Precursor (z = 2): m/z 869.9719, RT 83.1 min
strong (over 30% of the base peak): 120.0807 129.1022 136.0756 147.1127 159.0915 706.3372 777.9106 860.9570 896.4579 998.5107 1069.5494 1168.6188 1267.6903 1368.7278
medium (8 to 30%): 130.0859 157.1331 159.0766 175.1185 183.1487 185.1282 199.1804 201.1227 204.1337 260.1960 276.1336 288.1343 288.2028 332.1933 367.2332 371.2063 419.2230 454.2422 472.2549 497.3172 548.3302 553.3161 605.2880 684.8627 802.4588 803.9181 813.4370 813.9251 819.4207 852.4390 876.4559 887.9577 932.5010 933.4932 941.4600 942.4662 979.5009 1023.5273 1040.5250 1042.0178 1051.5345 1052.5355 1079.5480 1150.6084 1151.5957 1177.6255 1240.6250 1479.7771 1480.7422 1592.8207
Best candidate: LAWTVVASEVVTNSLK with a sodium ion in place of a proton (+21.982 Da); the site is not settled
Chance of being right: 90%
Runners-up: n/a
Protein: Titin (Ttn, A2ASS6); Location: 25553-25568; Organism: Mus musculus
Interpreted peaks: y1 147.1127; y2 260.1960; y9 998.5107; y10 1069.5494; y11 1168.6188; y12 1267.6903; y13 1368.7278; y13++ 684.8627; y14++ 777.9106; y15++ 813.4370; b2 185.1282; b3 371.2063; b4 472.2549; b9 979.5009; b11 1177.6255; b15 1592.8207; y1-H2O 129.1022; y1-NH3 130.0859; y10-H2O 1051.5345; y10-NH3 1052.5355; y11-H2O 1150.6084; y11-NH3 1151.5957; b4-H2O 454.2422; b5-H2O 553.3161; a2 157.1331; p-H2O++ 860.9570; int. AS 159.0766; int. TV 201.1227; int. WT 288.1343; Imm-W 159.0915

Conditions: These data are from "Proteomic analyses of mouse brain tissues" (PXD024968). The sample was sourced from Mus musculus. The peptides result from digestion with trypsin. Mass spectrometer: Q Exactive HF. Fragmentation method: HCD.